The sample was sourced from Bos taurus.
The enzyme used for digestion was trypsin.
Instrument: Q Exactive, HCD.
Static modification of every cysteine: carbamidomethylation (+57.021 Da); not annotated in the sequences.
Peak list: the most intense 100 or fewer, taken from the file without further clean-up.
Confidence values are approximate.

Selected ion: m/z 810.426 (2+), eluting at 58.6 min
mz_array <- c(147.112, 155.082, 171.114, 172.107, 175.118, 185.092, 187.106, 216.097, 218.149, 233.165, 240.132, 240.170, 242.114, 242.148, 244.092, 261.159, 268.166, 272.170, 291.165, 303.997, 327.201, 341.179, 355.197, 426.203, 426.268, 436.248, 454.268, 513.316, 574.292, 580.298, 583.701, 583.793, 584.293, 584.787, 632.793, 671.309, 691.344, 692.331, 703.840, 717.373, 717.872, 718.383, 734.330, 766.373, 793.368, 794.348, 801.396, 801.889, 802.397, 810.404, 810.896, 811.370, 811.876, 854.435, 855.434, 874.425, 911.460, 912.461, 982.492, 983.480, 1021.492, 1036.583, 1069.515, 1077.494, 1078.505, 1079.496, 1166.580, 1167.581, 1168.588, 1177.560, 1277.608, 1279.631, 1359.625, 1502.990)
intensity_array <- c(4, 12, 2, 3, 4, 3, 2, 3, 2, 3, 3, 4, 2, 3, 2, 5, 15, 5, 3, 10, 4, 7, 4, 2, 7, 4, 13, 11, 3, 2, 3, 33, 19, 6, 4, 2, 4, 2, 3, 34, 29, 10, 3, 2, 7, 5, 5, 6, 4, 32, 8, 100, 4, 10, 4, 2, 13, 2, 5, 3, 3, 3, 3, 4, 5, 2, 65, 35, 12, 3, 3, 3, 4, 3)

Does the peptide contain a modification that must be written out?
Yes. The peptide carries the following: deamidation on N12.

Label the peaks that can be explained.
m/z 175.12: y_1
m/z 272.17: y_2
m/z 513.32: y_5
m/z 854.44: y_8
m/z 911.46: y_9
m/z 982.49: y_10
m/z 1069.52: y_11
m/z 1166.58: y_12
m/z 583.79: y_12^2
m/z 717.37: y_15^2
m/z 187.11: b_2
m/z 341.18: b_4
m/z 454.27: b_5
m/z 436.25: b_5-18
m/z 426.27: a_5
m/z 155.08: int(PG)
m/z 171.11: int(GL)
m/z 185.09: int(SP)
m/z 216.10: int(SAG)
m/z 242.11: int(SPG)
m/z 242.15: int(GAL)
m/z 244.09: int(N[Deamidated]GA)
m/z 268.17: int(PGL)
m/z 355.20: int(SPGL)
m/z 584.29: y_12^2 iso1
m/z 717.87: y_15^2 iso1
m/z 855.43: y_8 iso1
m/z 912.46: y_9 iso1
m/z 1167.58: y_12 iso1
m/z 1168.59: y_12 iso2

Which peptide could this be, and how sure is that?
VSPGLPSAGPEN[Deamidated]GALPR
ID confidence: high, 95%

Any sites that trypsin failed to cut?
Zero.